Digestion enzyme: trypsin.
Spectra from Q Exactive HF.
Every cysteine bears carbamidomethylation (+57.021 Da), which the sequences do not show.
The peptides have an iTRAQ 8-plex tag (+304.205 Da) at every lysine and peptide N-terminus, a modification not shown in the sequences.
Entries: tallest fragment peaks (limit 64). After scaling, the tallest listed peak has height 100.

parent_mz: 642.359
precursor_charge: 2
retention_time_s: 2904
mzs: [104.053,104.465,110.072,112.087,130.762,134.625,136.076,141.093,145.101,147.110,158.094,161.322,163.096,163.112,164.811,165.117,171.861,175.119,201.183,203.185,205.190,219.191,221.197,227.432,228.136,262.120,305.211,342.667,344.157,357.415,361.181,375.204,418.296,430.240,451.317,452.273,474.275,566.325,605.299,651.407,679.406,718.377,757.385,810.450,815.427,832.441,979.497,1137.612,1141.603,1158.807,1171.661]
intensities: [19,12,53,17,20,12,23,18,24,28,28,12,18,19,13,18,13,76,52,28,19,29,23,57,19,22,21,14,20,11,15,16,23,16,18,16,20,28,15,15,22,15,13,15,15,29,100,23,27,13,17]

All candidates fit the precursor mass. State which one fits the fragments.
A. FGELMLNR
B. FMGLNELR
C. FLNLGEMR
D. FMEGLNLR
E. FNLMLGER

Answer: E

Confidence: 99%
What each peak is:
m/z 175.12: y_1
m/z 832.44: y_7
m/z 566.33: b_2
m/z 158.09: y_1-NH3
m/z 679.41: b_3
m/z 305.21: whole tag
m/z 344.16: y_3-NH3
m/z 474.28: y_4
m/z 104.05: imm(M)
m/z 112.09: imm(R-NH3)
m/z 452.27: b_1
m/z 718.38: y_6
m/z 810.45: b_4
m/z 361.18: y_3
m/z 651.41: a_3
m/z 605.30: y_5